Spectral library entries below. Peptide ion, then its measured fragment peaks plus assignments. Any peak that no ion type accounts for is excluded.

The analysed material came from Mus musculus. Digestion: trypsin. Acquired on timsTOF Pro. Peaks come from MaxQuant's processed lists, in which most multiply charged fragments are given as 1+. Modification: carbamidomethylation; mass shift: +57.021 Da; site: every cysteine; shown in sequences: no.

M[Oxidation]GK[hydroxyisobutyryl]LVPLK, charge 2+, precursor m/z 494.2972
* 205.0647:2 b2+
* 357.2490:19 y3+
* 364.7010:2 b6++
* 392.2723:1 y6++
* 419.1939:12 b3+
* 456.3166:3 y4+
* 485.7781:3 prec-NH3++
* 532.2844:3 b4+
* 569.4036:8 y5+
* 613.3365:2 b5-H2O+
* 631.3514:13 b5+
* 783.5317:4 y6+
* 840.5533:8 y7+
* 841.4902:1 b7+
* 987.5850:100 prec+
Match confidence: 0.90

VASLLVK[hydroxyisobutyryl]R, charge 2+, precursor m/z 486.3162
* 353.2154:6 b4-H2O+
* 371.2370:2 y2-H2O+
* 385.2449:6 internal-ASLL
* 389.2496:10 y2+
* 392.2540:4 y6-H2O++
* 456.3177:4 a5+
* 477.3130:8 prec-H2O++
* 484.3103:5 b5+
* 488.3182:33 y3+
* 565.3693:2 b6-H2O+
* 601.4034:58 y4+
* 714.4899:24 y5+
* 780.4957:2 b7-NH3+
* 783.5029:3 y6-H2O+
* 797.5100:1 b7+
* 801.5202:100 y6+
* 872.5577:36 y7+
* 971.6246:32 prec+
Match confidence: 0.90

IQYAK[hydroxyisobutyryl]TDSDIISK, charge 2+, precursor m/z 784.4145
* 242.1472:1 b2+
* 347.2269:2 y3+
* 405.2136:3 b3+
* 476.2495:5 b4+
* 655.3346:1 y11-NH3++
* 690.3838:7 b5+
* 727.8688:4 y12++
* 773.4197:1 b6-H2O+
* 777.4080:4 y7+
* 878.4458:12 y8+
* 1092.5690:4 y9+
* 1163.6205:2 y10+
* 1326.6830:22 y11+
* 1436.7234:3 y12-H2O+
* 1567.8209:100 prec+
Match confidence: 0.90